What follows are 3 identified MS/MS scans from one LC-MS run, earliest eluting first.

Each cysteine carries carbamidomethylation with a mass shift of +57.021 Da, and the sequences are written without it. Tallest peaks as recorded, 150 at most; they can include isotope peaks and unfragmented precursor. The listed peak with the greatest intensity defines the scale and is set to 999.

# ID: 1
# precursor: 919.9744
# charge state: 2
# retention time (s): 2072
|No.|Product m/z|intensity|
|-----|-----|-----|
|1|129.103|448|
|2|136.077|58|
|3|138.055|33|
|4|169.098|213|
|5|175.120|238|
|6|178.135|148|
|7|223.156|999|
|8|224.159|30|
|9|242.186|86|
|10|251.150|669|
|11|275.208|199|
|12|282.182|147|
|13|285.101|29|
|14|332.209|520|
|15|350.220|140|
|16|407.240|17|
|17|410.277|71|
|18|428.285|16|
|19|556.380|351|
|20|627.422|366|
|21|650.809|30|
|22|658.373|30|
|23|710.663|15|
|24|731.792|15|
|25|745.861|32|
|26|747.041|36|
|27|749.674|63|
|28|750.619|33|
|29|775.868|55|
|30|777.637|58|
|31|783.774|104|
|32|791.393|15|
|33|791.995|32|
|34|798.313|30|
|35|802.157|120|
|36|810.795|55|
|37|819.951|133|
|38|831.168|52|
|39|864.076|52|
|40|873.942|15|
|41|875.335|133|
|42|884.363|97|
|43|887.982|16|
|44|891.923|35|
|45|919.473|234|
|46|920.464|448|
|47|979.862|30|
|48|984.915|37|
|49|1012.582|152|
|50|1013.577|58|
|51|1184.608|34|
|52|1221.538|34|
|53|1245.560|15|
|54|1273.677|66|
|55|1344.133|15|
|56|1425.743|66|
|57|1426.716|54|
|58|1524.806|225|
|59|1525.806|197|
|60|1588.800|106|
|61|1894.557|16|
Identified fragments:
mz,ion
275.208,y2 +KK
556.380,y5 +PAL
627.422,y6 +A
1012.582,y10
1184.608,y12 +GD
1588.800,y16
251.150,b2 +HI
350.220,b3 +V
407.240,b4 +G
129.103,y1-H2O
1425.743,y15-CH4SO
1524.806,y16-CH4SO
332.209,b3-H2O
223.156,a2
887.982,prec-CH4SO++
169.098,int(AP)
242.186,int(LK)
282.182,int(PAL)
410.277,int(PALK)
224.159,a2 M+1
1013.577,y10 M+1
1525.806,y16-CH4SO M+1
Rank 1: HIVGM(+15.99)TGDGVNDAPALKK [90%]

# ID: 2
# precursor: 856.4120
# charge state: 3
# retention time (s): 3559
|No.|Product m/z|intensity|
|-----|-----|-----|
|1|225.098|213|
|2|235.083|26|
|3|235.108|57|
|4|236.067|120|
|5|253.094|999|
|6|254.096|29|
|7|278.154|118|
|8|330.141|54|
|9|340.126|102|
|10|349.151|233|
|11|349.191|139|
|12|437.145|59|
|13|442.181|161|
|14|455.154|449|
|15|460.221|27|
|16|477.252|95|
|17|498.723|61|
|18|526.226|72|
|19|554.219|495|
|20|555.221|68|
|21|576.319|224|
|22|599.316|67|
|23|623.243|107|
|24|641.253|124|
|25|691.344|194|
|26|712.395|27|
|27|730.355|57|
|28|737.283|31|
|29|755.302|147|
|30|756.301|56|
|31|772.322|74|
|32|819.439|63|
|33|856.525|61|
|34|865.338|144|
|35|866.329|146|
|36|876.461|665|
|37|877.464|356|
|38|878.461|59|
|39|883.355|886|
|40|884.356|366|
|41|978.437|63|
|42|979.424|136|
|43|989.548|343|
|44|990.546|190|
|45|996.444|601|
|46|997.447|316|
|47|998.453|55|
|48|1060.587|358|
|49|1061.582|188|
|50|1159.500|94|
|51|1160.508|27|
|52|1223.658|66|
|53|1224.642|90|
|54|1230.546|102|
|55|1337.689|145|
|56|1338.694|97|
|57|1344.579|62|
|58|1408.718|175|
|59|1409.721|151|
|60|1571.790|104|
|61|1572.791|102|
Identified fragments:
mz,ion
278.154,y2 +MK
349.191,y3 +A
477.252,y4 +Q
576.319,y5 +V
691.344,y6 +D
819.439,y7 +K
876.461,y8 +G
989.548,y9 +I
1060.587,y10 +A
1223.658,y11 +Y
1337.689,y12 +N
1408.718,y13 +A
1571.790,y14 +Y
253.094,b2 +DH
340.126,b3 +S
455.154,b4 +D
554.219,b5 +V
641.253,b6 +S
755.302,b7 +N
883.355,b8 +Q
442.181,b8++
996.444,b9 +L
498.723,b9++
1159.500,b10 +Y
1230.546,b11 +A
1344.579,b12 +N
460.221,y4-NH3
235.083,b2-H2O
437.145,b4-H2O
623.243,b6-H2O
737.283,b7-H2O
865.338,b8-H2O
866.329,b8-NH3
978.437,b9-H2O
225.098,a2
526.226,a5
235.108,int(YA)
330.141,int(SNQ)
349.151,int(YAN)
254.096,b2 M+1
555.221,b5 M+1
756.301,b7 M+1
877.464,y8 M+1
878.461,y8 M+2
884.356,b8 M+1
990.546,y9 M+1
997.447,b9 M+1
998.453,b9 M+2
1061.582,y10 M+1
1160.508,b10 M+1
1338.694,y12 M+1
1409.721,y13 M+1
1572.791,y14 M+1
Rank 1: DHSDVSNQLYANYAIGKDVQAMK [98%]

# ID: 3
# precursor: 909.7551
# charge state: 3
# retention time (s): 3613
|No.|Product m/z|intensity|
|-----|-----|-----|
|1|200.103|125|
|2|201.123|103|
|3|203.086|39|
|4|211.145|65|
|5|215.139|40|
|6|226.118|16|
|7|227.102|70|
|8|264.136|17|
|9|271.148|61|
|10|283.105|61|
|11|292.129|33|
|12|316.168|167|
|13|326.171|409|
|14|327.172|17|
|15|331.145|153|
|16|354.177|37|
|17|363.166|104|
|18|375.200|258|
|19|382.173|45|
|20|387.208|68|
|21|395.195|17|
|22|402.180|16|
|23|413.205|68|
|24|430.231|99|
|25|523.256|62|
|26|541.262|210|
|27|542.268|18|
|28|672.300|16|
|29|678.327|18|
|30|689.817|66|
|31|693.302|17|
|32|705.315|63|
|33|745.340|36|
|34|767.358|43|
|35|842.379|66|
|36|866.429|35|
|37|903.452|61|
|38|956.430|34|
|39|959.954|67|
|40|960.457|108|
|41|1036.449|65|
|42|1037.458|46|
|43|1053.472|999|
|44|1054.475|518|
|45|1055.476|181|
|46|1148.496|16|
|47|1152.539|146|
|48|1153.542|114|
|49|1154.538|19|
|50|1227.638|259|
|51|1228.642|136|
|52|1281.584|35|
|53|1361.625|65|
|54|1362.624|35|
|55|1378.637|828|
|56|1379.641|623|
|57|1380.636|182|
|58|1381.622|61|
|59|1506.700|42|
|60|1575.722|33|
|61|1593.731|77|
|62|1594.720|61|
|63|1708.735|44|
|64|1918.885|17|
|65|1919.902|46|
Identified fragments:
mz,ion
375.200,y3 +ERA
705.315,y6 +TND
842.379,y7 +H
956.430,y8 +N
1053.472,y9 +P
1152.539,y10 +V
1281.584,y11 +E
1378.637,y12 +P
689.817,y12++
1506.700,y13 +Q
1593.731,y14 +S
1708.735,y15 +D
1918.885,y17 +PL
959.954,y17++
316.168,b3 +AIM
387.208,b4 +A
678.327,b6 +QY
1575.722,b14
1036.449,y9-NH3
1361.625,y12-NH3
745.340,y13-NH3++
200.103,int(AQ)
203.086,int(MA)
211.145,int(PL)
226.118,int(QP)
227.102,int(PE)
264.136,int(QY-CO)
292.129,int(QY)
326.171,int(PLD)
331.145,int(MAQ)
363.166,int(AQY)
413.205,int(PLDS)
541.262,int(PLDSQ)
327.172,int(PLD) M+1
542.268,int(PLDSQ) M+1
960.457,y17++ M+1
1037.458,y9-NH3 M+1
1054.475,y9 M+1
1055.476,y9 M+2
1153.542,y10 M+1
1154.538,y10 M+2
1362.624,y12-NH3 M+1
1379.641,y12 M+1
1380.636,y12 M+2
1594.720,y14 M+1
Rank 1: AIMAQYMPLDSQPEVPNHTNDERA [99%]

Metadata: Sample species: Arabidopsis thaliana. Recorded for this sample: strain: Col-0; material: roots; treatment: naphthyl acetic acid; dose: 5 µM; time: 3 days after treatment (17 days growth); medium: 0.3x Murashige and Skoog, 1% sucrose, liquid; extract: anti-GFP co-immunoprecipitation of crosslinked microsomes. Digest: trypsin. Analysis was carried out on Q Exactive.